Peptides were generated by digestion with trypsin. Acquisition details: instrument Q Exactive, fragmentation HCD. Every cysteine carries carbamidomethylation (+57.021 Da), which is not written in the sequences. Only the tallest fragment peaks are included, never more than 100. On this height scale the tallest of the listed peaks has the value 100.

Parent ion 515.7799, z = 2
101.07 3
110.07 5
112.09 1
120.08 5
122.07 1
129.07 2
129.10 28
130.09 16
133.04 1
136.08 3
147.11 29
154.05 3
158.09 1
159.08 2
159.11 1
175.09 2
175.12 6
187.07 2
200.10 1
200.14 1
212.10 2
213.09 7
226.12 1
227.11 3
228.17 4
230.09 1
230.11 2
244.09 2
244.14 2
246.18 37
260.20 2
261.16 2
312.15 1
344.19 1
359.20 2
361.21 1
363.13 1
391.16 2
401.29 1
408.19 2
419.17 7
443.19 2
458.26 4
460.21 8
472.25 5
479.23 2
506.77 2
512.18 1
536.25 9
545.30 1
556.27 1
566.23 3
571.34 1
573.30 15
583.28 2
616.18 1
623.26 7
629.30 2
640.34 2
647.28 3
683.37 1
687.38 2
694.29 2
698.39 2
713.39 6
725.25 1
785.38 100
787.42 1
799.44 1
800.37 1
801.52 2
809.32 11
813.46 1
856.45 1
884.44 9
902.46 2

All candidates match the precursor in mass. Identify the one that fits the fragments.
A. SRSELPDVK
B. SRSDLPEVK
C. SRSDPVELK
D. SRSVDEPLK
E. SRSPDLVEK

Pick A, SRSELPDVK.

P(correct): 99%
Explained peaks:
  112.09 imm. R-NH3
  129.10 y1-H2O
  130.09 y1-NH3
  147.11 y1
  213.09 internal-PD
  227.11 b2-NH3
  228.17 y2-H2O
  244.14 b2
  246.18 y2
  312.15 internal-PDV
  361.21 y3
  443.19 b4-NH3
  458.26 y4
  460.21 b4
  506.77 precursor-H2O^2+
  545.30 a5
  556.27 b5-NH3
  571.34 y5
  573.30 b5
  785.38 b7
  787.42 y7
  856.45 a8
  884.44 b8